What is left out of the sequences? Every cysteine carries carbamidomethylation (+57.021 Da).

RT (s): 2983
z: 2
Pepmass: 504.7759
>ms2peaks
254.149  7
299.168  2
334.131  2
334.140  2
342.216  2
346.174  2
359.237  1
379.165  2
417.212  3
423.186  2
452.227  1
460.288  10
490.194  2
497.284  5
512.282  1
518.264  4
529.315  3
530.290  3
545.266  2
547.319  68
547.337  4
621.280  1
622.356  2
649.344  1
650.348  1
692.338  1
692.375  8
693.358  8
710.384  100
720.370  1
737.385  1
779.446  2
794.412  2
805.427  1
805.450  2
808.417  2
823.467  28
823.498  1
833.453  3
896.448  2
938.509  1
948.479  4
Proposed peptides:
- ANIYSTALR | 0.99
PTMs: none | Monoisotopic mass: 1007.5400 Da | Bonds covered: 5 of 8 | Species: Schizosaccharomyces pombe | Residues the ladder does not order: A1-N2, A7-R9
Peak identities: 299.168 = b3; 342.216 = y3-NH3; 359.237 = y3; 423.186 = internal-YSTA; 460.288 = y4; 529.315 = y5-H2O; 530.290 = y5-NH3; 547.319 = y5; 692.375 = y6-H2O; 693.358 = y6-NH3; 710.384 = y6; 805.450 = y7-H2O; 823.467 = y7

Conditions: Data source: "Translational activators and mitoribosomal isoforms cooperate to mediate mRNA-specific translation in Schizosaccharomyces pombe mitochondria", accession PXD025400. The analysed material came from Schizosaccharomyces pombe 927. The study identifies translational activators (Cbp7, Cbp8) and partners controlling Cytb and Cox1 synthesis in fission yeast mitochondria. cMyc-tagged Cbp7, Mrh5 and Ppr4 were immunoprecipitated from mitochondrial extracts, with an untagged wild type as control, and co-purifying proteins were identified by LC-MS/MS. The sample: material: mitochondria; extract: anti-cMyc immunoprecipitate. Proteins were subjected to digestion with trypsin. Data were collected on timsTOF Pro.